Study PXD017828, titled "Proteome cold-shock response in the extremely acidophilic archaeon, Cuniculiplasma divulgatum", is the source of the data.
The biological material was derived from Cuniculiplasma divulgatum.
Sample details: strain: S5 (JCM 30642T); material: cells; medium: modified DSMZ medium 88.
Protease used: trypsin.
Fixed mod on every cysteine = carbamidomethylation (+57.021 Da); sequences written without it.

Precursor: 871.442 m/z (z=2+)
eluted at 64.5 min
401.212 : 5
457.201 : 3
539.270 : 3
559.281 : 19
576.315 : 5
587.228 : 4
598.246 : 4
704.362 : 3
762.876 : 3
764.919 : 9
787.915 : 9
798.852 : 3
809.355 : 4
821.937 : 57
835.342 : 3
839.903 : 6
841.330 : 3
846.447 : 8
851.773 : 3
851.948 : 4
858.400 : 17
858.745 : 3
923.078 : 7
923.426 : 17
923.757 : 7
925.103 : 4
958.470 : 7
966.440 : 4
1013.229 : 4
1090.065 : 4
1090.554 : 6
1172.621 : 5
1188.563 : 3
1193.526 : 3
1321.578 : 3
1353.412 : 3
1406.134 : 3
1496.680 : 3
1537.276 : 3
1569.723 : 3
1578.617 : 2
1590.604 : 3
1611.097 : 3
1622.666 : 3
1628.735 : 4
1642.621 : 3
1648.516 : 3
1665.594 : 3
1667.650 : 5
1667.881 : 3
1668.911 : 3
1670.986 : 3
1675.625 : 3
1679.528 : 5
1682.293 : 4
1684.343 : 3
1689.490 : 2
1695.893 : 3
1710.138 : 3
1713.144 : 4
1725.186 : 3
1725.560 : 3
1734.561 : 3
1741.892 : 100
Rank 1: NLNDITIGNICLPER
Confidence in the match: 90%
Modified residues: only the fixed ones; Molecular formula: C73H124N22O25S; Monoisotopic mass: 1740.8829 Da; Explained intensity: 28%; Bonds covered: 4 of 14; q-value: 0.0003; Order taken from the database: N1-D4, T6-I7, G8-L12, P13-R15
Assigned peaks:
ion	m/z
y3	401.212
b4	457.201
y8	958.470
y10	1172.621
precursor	1741.892